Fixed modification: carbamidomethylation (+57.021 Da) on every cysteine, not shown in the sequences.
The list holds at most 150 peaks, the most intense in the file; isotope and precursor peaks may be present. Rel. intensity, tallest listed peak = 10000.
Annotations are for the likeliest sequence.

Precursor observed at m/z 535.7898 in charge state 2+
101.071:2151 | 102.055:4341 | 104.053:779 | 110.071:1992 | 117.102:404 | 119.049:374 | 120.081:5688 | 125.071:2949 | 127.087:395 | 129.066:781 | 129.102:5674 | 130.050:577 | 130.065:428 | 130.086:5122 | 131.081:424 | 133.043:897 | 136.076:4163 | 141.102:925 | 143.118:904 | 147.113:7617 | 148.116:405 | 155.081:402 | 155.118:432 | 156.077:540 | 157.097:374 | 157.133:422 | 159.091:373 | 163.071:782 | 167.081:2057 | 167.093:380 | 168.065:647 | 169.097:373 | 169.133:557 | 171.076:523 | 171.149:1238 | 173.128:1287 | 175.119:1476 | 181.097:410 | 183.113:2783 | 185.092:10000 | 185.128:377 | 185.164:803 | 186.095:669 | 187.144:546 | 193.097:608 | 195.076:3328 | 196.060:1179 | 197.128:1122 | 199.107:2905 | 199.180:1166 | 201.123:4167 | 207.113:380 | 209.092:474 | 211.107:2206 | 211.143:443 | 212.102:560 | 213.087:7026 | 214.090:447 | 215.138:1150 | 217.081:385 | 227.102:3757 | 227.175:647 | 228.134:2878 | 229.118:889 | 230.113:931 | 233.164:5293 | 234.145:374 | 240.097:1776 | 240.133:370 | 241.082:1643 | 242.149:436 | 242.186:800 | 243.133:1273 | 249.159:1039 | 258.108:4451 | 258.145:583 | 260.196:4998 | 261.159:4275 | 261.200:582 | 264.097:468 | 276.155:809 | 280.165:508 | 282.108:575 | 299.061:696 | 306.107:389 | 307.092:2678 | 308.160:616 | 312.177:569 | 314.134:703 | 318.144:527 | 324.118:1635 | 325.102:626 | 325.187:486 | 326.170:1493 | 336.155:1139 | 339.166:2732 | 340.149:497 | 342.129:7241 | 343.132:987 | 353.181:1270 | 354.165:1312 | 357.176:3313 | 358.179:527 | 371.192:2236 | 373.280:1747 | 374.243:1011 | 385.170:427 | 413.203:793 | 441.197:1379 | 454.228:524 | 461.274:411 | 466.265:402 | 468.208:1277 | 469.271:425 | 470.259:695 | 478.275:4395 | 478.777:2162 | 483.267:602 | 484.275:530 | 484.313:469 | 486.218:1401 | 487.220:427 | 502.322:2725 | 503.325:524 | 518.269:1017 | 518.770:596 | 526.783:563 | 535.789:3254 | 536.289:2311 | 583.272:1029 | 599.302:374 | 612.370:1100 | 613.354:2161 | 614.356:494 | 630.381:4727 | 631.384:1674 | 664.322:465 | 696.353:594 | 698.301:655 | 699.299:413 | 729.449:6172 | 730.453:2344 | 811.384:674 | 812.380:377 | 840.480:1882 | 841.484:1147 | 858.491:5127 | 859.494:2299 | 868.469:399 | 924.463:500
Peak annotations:
147.11	y1 +K
260.20	y2 +L
373.28	y3 +I
502.32	y4 +E
630.38	y5 +Q
729.45	y6 +V
858.49	y7 +E
478.28	y8^2+ +P
213.09	b2 +DP
342.13	b3 +E
441.20	b4 +V
698.30	b6 +QE
811.38	b7 +I
924.46	b8 +L
129.10	y1-18
130.09	y1-17
242.19	y2-18
484.31	y4-18
612.37	y5-18
613.35	y5-17
840.48	y7-18
469.27	y8-18^2+
195.08	b2-18
324.12	b3-18
185.09	a2
314.13	a3
413.20	a4
526.78	precursor-18^2+
535.79	precursor^2+
199.11	internal-PE-28
199.18	internal-IL-28
201.12	internal-EV-28
209.09	internal-PE-18
211.11	internal-EV-18
215.14	internal-EI-28
227.10	internal-PE
227.18	internal-IL
228.13	internal-VQ
229.12	internal-EV
230.11	internal-QE-28
240.10	internal-QE-18
243.13	internal-EI
258.11	internal-QE
308.16	internal-PEV-18
326.17	internal-PEV
339.17	internal-EVQ-18
353.18	internal-QEI-18
357.18	internal-EVQ
371.19	internal-QEI
454.23	internal-PEVQ
470.26	internal-VQEI
484.28	internal-QEIL
486.22	internal-EVQE
583.27	internal-PEVQE
696.35	internal-PEVQEI
101.07	imm. Q
102.06	imm. E
148.12	y1 M+1
186.10	a2 M+1
214.09	b2 M+1
261.20	y2 M+1
343.13	b3 M+1
358.18	internal-EVQ M+1
478.78	y8^2+ M+1
487.22	internal-EVQE M+1
503.33	y4 M+1
536.29	precursor^2+ M+1
614.36	y5-17 M+1
631.38	y5 M+1
699.30	b6 M+1
730.45	y6 M+1
812.38	b7 M+1
841.48	y7-18 M+1
859.49	y7 M+1
Matches:
1) DPEVQEILK	99%
Modifications: none
Elemental formula: C47H79N11O17
Monoisotopic mass: 1069.5655 Da
Cleavages seen: 8 of 8
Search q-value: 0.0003
Measured neutral mass: 1069.565 Da
Residues the ladder does not order: none

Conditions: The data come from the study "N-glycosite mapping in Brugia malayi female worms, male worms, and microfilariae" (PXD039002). The sample analysed here came from Brugia malayi. The sample: material: microfilariae; time: microfilariae; treatment: PNGase F deglycosylation in 18O water; extract: total tryptic peptides (no enrichment). The digest was prepared with trypsin. Recorded with HCD fragmentation (instrument: Q Exactive).